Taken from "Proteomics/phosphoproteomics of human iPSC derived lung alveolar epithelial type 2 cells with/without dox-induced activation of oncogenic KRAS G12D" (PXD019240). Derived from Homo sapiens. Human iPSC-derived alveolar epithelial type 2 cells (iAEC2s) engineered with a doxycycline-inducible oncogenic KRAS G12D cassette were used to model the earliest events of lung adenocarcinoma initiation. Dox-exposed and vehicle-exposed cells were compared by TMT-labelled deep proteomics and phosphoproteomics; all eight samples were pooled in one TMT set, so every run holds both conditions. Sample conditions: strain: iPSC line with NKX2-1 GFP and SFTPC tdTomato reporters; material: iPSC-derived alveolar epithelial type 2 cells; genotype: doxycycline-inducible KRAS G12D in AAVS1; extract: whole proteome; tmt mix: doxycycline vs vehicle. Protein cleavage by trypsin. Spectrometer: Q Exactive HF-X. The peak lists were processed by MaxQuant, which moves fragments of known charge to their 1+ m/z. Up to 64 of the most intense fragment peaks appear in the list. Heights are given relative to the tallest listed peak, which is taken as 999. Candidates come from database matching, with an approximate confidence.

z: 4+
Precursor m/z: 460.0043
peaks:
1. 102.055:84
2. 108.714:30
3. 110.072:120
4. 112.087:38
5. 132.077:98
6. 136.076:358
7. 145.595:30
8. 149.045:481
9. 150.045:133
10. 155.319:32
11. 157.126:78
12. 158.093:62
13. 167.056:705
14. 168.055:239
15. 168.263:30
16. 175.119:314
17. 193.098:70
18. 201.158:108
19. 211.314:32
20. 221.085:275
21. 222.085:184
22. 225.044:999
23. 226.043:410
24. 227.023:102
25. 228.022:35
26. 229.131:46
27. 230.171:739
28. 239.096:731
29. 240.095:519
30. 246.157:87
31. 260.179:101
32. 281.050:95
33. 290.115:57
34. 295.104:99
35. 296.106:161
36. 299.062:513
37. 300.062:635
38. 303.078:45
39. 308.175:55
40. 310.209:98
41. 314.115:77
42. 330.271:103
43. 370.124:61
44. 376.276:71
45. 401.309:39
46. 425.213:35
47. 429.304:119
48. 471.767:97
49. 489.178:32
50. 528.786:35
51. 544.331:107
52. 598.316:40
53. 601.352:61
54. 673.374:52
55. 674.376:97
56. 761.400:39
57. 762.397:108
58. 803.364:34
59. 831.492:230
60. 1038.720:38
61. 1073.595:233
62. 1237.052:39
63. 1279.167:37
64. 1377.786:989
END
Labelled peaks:
y1 +R 175.119
y3 2+ +SK[TMT6plex] 310.209
y5 +PD 831.492
y7 +NQ 1073.595
b2 +K[TMT6plex]A 429.304
b3 +D 544.331
b4 +G 601.352
y1-NH3 158.093
y6-NH3 2+ 471.767
y7-NH3 2+ 528.786
a1 330.271
a2 401.309
R-NH3 immonium 112.087
Y immonium 136.076
cleaved tag 230.171
Putative IDs: {"K[TMT6plex]ADGYNQPDSK[TMT6plex]R": "moderate, 80%"}
Neutral mass: 1835.988 Da